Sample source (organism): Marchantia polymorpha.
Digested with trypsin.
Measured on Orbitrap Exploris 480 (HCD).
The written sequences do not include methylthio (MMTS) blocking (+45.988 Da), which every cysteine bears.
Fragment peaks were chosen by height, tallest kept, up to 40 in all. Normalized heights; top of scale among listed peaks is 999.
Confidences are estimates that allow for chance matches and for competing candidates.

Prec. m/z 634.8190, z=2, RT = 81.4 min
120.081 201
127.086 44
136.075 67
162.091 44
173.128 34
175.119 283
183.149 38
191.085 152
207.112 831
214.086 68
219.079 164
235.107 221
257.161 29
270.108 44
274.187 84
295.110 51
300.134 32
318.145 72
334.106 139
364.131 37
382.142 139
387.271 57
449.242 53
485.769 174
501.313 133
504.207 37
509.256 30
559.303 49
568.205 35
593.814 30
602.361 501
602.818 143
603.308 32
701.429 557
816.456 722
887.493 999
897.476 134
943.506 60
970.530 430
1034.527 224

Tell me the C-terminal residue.
Arginine (R)

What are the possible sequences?
SFM(+15.99)ADVTNLVR
Confidence: confident

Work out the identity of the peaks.
imm. F 120.081; y1 175.119; internal M(+15.99)A-CO 191.085; a2 207.112; internal M(+15.99)A 219.079; b2 235.107; y2-NH3 257.161; y2 274.187; internal FM(+15.99) 295.110; b3-CH4SO 318.145; internal M(+15.99)AD 334.106; b3-H2O 364.131; b3 382.142; y3 387.271; y4 501.313; b5-CH4SO 504.207; y9-NH3++ 509.256; b5 568.205; y5 602.361; prec-CH4SO++ 602.818; y6 701.429; y7 816.456; y8 887.493; y9-CH4SO 970.530; y9 1034.527

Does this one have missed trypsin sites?
Count: 0.

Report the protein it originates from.
Biotin carboxyl carrier protein of acetyl-CoA carboxylase (AXG93_369s1080, A0A176VSK0), residues 172 to 182; the same sequence is also encoded elsewhere (other genes: 1).

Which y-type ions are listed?
y1, y2, y3, y4, y5, y6, y7, y8 and y9.